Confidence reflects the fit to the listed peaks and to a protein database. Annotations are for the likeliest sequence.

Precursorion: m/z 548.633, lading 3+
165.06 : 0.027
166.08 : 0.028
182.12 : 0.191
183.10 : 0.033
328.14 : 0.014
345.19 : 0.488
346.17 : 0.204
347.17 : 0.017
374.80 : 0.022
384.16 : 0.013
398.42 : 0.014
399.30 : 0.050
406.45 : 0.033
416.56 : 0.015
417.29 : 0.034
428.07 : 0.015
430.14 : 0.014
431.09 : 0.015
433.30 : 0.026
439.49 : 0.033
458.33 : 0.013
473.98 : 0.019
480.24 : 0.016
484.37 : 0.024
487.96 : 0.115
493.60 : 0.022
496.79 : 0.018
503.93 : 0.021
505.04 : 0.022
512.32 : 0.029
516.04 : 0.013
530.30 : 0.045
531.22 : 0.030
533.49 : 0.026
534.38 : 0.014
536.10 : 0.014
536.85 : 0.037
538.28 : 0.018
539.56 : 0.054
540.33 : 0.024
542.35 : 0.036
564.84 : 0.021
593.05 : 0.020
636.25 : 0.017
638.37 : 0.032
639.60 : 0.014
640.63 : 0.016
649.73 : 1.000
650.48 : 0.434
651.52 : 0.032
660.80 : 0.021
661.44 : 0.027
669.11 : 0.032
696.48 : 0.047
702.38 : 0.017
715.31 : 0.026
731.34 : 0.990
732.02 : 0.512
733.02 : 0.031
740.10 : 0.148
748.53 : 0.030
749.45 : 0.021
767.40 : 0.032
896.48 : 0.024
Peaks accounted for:
- 166.08: y1
- 374.80: b7++
- 439.49: b8++
- 487.96: b14-H2O+++ or b14-NH3+++
- 503.93: b9++
- 638.37: y6
- 649.73: b6
- 696.48: b13++
- 740.10: b14++
- 748.53: b7
- 767.40: y7
- 896.48: y8
Top candidate: KLPPNVVEESARASF - confident
Matched intensity: 28%; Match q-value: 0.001; From protein: Alpha-2-macroglobulin (A2M, Q7SIH1); Organism: Bos taurus; Neutral mass: 1642.877 Da; Residues whose order the peaks leave open: K1-V6, S10-A13

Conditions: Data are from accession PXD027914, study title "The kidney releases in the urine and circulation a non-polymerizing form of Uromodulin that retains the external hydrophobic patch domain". Derived from Homo sapiens. Sample conditions: method: Orbitrap Fusion Lumos, chymotrypsin digest, CID. Peptides were generated by digestion with chymotrypsin. Fragmentation type: CID. MS2 resolution: low (0.5 m/z tolerance).